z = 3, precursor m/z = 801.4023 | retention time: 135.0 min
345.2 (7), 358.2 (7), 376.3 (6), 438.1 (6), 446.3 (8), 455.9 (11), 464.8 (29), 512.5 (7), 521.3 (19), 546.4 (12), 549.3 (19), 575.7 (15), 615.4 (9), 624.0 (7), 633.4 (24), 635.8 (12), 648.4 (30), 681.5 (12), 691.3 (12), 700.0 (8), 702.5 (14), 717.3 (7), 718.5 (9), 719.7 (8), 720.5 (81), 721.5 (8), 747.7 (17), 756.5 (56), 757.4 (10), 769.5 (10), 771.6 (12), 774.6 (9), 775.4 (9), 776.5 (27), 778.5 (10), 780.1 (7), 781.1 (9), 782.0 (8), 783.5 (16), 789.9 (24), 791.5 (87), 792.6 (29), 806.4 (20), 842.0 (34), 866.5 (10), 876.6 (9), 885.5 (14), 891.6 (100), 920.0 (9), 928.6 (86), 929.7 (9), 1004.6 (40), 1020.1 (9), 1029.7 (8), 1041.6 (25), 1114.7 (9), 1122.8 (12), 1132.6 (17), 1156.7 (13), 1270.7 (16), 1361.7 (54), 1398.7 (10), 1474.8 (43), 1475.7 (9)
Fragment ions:
  546.4 y5+
  633.4 y6+
  720.5 y7+
  791.5 y8+
  928.6 y9+
  464.8 y9++
  1041.6 y10+
  1156.7 y11+
  1270.7 y12+
  635.8 y12++
  1398.7 y13+
  700.0 y13++
  756.5 y14++
  1029.7 y19++
  345.2 b1+
  549.3 b3+
  648.4 b4+
  776.5 b5+
  891.6 b6+
  1004.6 b7+
  1132.6 b8+
  624.0 b9++
  1361.7 b10+
  681.5 b10++
  1474.8 b11+
  806.4 b12++
  842.0 b13++
  885.5 b14++
  615.4 y6-H2O+
  702.5 y7-H2O+
  512.5 y10-H2O++
  876.6 b14-H2O++
  920.0 b15-H2O++
  1020.1 b17-H2O++
  521.3 a3+ or y10++
  1114.7 b8-H2O+ or b19++
  721.5 y7+ 13C
  792.6 y8+ 13C
  929.7 y9+ 13C
  1475.7 b11+ 13C
Peptide candidates: {"[TMT6plex]-DGFVQDIQNDIHASSSLNGR": "very high"}
Molecular formula: C98[13C]4H161N30[15N]O36
Share of listed intensity explained: 80%
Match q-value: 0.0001
From protein: Acyl-CoA-binding domain-containing protein 5 (ACBD5, Q5T8D3)
Protein positions: 242-261
Neutral mass: 2401.185 Da
Order not shown by the fragments: G2-F3, S16-R20

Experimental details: The material is from Homo sapiens. Sample conditions: run type: fraction series; strain: Jurkat; material: cells; health: T-cell acute lymphoblastic leukemia cell line; time: 4 hours; tmt channels: vehicle (DMSO) x3, ALV1 1 µM, ALV2 1 µM; fraction: 19. The proteins were cleaved with trypsin. The peptide ions were fragmented by CID; the mass spectrometer was Orbitrap Fusion Lumos. Fragment masses are of low resolution, good to about 0.5 m/z.